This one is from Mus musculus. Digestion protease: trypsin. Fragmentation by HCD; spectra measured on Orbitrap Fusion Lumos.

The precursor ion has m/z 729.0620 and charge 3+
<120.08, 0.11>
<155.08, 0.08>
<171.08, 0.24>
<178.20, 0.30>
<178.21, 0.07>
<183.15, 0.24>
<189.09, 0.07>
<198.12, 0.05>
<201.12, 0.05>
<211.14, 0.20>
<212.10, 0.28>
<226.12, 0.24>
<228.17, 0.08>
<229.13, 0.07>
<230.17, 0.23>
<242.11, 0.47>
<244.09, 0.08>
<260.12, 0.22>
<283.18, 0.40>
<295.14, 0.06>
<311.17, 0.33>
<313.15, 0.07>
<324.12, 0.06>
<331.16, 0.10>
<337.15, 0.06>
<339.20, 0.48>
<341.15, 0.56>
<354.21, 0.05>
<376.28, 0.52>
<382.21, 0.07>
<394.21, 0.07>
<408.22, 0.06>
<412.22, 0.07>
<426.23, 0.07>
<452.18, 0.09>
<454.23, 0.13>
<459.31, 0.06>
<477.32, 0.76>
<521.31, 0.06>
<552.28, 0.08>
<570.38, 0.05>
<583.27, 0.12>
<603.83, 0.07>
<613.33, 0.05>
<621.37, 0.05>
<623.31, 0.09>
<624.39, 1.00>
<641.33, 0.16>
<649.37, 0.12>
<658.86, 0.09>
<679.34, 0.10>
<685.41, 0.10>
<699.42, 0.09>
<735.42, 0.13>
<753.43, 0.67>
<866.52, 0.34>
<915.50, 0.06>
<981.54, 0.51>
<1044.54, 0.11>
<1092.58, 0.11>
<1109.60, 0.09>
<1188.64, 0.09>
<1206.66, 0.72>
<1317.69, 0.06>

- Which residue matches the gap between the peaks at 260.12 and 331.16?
  They sit 71.04 apart, and that matches alanine (A) (residue mass 71.04).

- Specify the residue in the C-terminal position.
  Residue: lysine (K).

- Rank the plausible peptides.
  TSAAPGGVPLQPQDLEFTK(+229.16)
Certainty: 99%

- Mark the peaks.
  - Imm-F, 120.08
- int PG, 155.08
- b2-H2O, 171.08
- int PL-CO, 183.15
- b2, 189.09
- int QP-CO, 198.12
- int PL, 211.14
- int PGG, 212.10
- int QP, 226.12
- intact tag, 230.17
- b3-H2O, 242.11
- int QD, 244.09
- b3, 260.12
- int PGGV, 311.17
- b4-H2O, 313.15
- b4, 331.16
- int PLQ, 339.20
- int PQD, 341.15
- y1, 376.28
- int PGGVP, 408.22
- int PQDL, 454.23
- y2-H2O, 459.31
- y2, 477.32
- int PGGVPL, 521.31
- int PQDLE, 583.27
- y8++, 603.83
- a8, 613.33
- b8-H2O, 623.31
- y3, 624.39
- b8, 641.33
- y9-H2O++, 658.86
- int PLQPQD, 679.34
- y4-H2O, 735.42
- y4, 753.43
- y5, 866.52
- y6, 981.54
- y7-NH3, 1092.58
- y7, 1109.60
- y8-H2O, 1188.64
- y8, 1206.66
- y9-NH3, 1317.69

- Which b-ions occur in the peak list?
  b2, b3, b4 and b8.

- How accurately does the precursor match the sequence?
  The computed m/z is 729.0616; the error is therefore +0.6 ppm.

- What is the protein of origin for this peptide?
  Cytochrome b-c1 complex subunit 2, mitochondrial (Uqcrc2, Q9DB77), residues 24 to 42.